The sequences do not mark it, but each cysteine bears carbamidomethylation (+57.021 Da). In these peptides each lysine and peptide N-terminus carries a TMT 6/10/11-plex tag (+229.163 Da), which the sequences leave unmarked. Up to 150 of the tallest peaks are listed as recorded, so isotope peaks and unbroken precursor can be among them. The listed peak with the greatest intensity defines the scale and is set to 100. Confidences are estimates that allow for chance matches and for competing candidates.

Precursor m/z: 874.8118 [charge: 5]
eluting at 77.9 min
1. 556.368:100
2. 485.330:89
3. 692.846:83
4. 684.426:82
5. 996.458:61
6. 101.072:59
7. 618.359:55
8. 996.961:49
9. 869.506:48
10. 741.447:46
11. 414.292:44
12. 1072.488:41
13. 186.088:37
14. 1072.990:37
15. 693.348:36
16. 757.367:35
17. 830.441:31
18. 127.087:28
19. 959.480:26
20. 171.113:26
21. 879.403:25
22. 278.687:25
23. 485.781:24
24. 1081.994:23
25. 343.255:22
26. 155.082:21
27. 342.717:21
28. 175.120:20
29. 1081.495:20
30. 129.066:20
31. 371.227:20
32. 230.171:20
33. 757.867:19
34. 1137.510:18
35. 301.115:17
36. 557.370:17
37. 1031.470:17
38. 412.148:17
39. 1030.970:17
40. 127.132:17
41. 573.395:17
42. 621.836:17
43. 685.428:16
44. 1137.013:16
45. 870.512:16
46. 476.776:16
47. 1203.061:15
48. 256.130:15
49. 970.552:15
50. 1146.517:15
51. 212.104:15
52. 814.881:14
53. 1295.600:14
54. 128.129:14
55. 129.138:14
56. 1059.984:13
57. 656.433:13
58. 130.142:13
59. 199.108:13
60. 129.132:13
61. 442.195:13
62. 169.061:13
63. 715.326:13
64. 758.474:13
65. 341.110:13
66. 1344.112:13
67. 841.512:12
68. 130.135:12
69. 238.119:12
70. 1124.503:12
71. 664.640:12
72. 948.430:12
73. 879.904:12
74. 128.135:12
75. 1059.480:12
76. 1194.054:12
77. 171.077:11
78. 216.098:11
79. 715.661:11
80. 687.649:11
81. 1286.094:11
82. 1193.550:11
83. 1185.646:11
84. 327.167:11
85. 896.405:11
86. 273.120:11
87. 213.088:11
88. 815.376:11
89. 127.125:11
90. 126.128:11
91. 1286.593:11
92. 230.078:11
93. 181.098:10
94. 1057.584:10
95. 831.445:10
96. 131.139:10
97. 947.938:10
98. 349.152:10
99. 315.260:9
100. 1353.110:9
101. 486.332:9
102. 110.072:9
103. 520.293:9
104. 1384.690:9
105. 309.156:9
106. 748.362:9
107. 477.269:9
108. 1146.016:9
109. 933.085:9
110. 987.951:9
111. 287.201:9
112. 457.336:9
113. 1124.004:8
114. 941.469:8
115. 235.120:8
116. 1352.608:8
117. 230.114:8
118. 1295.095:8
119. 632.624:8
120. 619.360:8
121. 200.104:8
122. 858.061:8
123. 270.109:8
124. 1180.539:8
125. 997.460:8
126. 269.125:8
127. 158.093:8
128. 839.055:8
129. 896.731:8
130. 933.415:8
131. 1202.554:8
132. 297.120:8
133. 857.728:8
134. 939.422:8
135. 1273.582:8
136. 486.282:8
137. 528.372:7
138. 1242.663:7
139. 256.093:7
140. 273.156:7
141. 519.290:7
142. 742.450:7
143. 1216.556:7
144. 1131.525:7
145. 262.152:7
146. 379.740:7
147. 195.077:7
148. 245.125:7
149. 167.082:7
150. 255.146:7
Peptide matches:
* LAAAQGQTSQGPTQDGGALETS(ph)PHEDEPRGDEPDVASVSR, probability 0.95
Molecular formula: C173[13C]4H283N53[15N]O73P
Monoisotopic mass: 4368.9935 Da
Matched intensity: 74%
Bonds covered: 24 of 39
Ions assigned:
101.072 → immonium Q
110.072 → immonium H
126.128 → reporter
127.087 → GP-CO internal
127.125 → reporter
127.132 → reporter
128.129 → reporter
128.135 → reporter
129.066 → GA internal
129.132 → reporter
129.138 → reporter
130.135 → reporter
130.142 → reporter
131.139 → reporter
155.082 → GP internal
158.093 → y1-NH3
171.113 → VA internal
175.120 → y1
181.098 → PT-H2O internal
186.088 → QG internal
199.108 → PT internal
200.104 → AQ internal
212.104 → QT-H2O internal
213.088 → PD internal
216.098 → SQ internal
230.078 → DGG internal
230.114 → QT internal
230.171 → intact tag
235.120 → PH internal
238.119 → GPT-H2O internal
245.125 → y2-NH3
256.130 → GPT internal
262.152 → y2
273.120 → SQG internal
301.115 → QDG internal
309.156 → PTQ-H2O internal
315.260 → a1
327.167 → PTQ internal
343.255 → b1
414.292 → b2
442.195 → PTQD internal
457.336 → a3
485.330 → b3
486.332 → b3+i
519.290 → y5
528.372 → a4
556.368 → b4
557.370 → b4+i
618.359 → y6
619.360 → y6+i
656.433 → a5
664.640 → y18(3+)
684.426 → b5
685.428 → b5+i
692.846 → y13(2+)
693.348 → y13(2+)+i
741.447 → b6
742.450 → b6+i
748.362 → y14-H2O(2+)
757.367 → y14(2+)
757.867 → y14(2+)+i
814.881 → y15(2+)
815.376 → y15(2+)+i
830.441 → y8
831.445 → y8+i
841.512 → a7
869.506 → b7
870.512 → b7+i
879.403 → y16(2+)
879.904 → y16(2+)+i
939.422 → y17-NH3(2+)
941.469 → y9-H2O
947.938 → y17(2+)
959.480 → y9
970.552 → b8
987.951 → y18-NH3(2+)
996.458 → y18(2+)
996.961 → y18(2+)+i
997.460 → y18(2+)+2i
1030.970 → y19-H3PO4(2+)
1031.470 → y19-H3PO4(2+)+i
1057.584 → b9
1081.495 → y20-H3PO4(2+)
1081.994 → y20-H3PO4(2+)+i
1131.525 → y11
1146.016 → y21-H3PO4(2+)
1146.517 → y21-H3PO4(2+)+i
1185.646 → b10
1202.554 → y22-H3PO4(2+)
1203.061 → y22-H3PO4(2+)+i
1242.663 → b11
1295.095 → y25-H3PO4(2+)
1295.600 → y25-H3PO4(2+)+i
1352.608 → y26-H3PO4(2+)
1353.110 → y26-H3PO4(2+)+i
1384.690 → y13

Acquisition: The specimen is from Mus musculus. Recorded for this sample: method: TMT labelled, phosphopeptide enrichment, LC-MS/MS. The digest was prepared with trypsin. Spectra were acquired by HCD fragmentation.